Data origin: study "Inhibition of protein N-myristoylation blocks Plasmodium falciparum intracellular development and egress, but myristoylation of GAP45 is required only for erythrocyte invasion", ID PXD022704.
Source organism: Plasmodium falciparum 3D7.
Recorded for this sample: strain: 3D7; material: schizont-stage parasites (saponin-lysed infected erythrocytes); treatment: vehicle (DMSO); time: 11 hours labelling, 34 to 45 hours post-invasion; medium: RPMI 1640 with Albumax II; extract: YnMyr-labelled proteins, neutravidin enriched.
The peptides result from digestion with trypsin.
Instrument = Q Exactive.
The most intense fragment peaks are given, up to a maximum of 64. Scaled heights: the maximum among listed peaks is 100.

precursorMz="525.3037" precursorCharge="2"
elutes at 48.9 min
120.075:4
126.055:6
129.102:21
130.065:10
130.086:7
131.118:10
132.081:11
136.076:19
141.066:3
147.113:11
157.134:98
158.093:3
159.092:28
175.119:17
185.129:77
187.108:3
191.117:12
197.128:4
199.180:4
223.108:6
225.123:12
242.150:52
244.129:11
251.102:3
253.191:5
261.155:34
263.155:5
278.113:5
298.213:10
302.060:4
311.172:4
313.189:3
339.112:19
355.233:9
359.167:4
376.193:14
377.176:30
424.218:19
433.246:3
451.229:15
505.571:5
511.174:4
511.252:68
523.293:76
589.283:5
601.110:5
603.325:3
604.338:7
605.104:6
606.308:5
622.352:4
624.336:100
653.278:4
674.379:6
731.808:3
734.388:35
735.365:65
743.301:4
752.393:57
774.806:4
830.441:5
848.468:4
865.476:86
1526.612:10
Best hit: ALLQLSYNK (almost certain)
PTMs: none
Formula: C48H80N12O14
Bonds covered: 7 of 8
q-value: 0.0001
Source protein: Eukaryotic translation initiation factor 3 subunit C (PF3D7_1206200, Q8I5Y3)
Residues: 621-629
Measured neutral mass: 1048.593 Da
Order not fixed by the main ion series: A1-L2
Matched peaks: 129.102 = y1-H2O; 130.086 = y1-NH3; 136.076 = imm. Y; 147.113 = y1; 157.134 = a2; 185.129 = b2; 223.108 = internal SY-CO; 242.150 = internal LQ; 244.129 = y2-NH3; 251.102 = internal SY; 261.155 = y2; 278.113 = internal YN; 298.213 = b3; 355.233 = internal LLQ; 424.218 = y3; 433.246 = y7++; 511.252 = y4; 624.336 = y5; 734.388 = y6-H2O; 735.365 = y6-NH3; 752.393 = y6; 865.476 = y7